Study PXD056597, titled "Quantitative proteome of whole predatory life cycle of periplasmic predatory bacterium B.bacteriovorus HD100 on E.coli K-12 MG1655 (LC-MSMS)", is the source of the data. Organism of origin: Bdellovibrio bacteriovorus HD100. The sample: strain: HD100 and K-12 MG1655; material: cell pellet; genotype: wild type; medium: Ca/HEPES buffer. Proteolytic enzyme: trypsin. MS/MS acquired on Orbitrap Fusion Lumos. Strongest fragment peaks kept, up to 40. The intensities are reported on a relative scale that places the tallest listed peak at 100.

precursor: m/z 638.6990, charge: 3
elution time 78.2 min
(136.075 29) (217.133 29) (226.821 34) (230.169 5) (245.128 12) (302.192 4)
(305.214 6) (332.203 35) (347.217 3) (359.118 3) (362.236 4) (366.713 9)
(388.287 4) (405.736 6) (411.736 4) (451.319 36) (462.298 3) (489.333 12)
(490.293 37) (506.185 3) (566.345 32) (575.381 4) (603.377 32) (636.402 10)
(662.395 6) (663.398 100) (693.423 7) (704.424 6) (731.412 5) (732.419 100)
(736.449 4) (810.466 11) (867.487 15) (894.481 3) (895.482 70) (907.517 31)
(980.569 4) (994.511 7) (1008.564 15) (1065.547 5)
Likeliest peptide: [TMTpro]-AIFGEGDALVADK[TMTpro], 99%
Monoisotopic mass: 1913.0755 Da | Error: -0.2 ppm | Matched intensity: 16% | Bond coverage: 8 of 12 | Protein: Triosephosphate isomerase (tpiA, Q6MP18) | Position in protein: 98-110 | Precursor neutral mass: 1913.075 Da | Residues whose order the peaks leave open: A1-I2, E5-D7, V10-A11
Assigned peaks: y1 451.319, y2 566.345, b2 489.333, b3 636.402, b7 994.511, b4 693.423, cleaved tag 305.214, b8 1065.547, y4 736.449
Likely also present: [TMTpro]-GQIEYIPFPDK[TMTpro]/3 at m/z 639.03, with b2 490.293, b3 603.377, y3 663.398, b4 732.419, y4 810.466, b5 895.482, y5 907.517, b6 1008.564